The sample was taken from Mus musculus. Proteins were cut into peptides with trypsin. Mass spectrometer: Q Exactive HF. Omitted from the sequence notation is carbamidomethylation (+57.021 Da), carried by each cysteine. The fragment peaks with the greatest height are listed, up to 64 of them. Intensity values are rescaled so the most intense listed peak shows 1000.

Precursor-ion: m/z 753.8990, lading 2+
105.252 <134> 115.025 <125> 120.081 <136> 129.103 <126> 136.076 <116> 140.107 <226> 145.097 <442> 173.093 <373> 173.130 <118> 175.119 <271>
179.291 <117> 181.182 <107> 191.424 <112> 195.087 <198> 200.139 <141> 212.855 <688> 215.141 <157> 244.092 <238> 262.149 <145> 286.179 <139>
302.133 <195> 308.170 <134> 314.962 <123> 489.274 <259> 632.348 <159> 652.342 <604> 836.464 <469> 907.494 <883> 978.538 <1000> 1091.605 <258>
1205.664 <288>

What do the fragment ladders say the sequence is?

The precursor, m/z 753.8990 with charge state 2+, has neutral mass 1505.783 Da.

From a start of water plus a proton (19.018), the y ions read from the C-terminal end:
y1 175.119: +156.101 = R
y2 262.149: +87.030 = S
y4 489.274: +227.125 = a gap, perhaps A + R, or L/I + N, or Q + V
y5 652.342: +163.068 = Y
y ion 836.464: +184.122 = a gap, perhaps A + L/I
y ion 907.494: +71.030 = A
y ion 978.538: +71.044 = A
y ion 1091.605: +113.067 = L/I
y ion 1205.664: +114.059 = N
How far from the last y ion to MH+? 301.13 = a stretch of undetermined residues

b ions: N-terminus first, starting mass one proton (1.007):
b2 173.093: +172.086 = a gap, perhaps A + T
b3 302.133: +129.040 = E

Result: <gap 172.086>ENLAA<gap 184.122>Y<gap 227.125>SR, incomplete where a mass is shown. Each L may be isoleucine.

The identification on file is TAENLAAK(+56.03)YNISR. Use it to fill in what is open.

TA weighs 172.085, for the gap of 172.086.
K(+56.03) weighs 184.121, for the gap of 184.122.
NI weighs 227.127, for the gap of 227.125.
Whole peptide: calculated 1505.784 Da, measured 1505.783.

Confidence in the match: highly likely
Peak assignments: 175.119 y1+ | 262.149 y2+ | 489.274 y4+ | 652.342 y5+ | 836.464 y6+ | 907.494 y7+ | 978.538 y8+ | 1091.605 y9+ | 1205.664 y10+ | 173.093 b2+ | 302.133 b3+ | 145.097 a2+ | 244.092 internal EN | 136.076 Imm-Y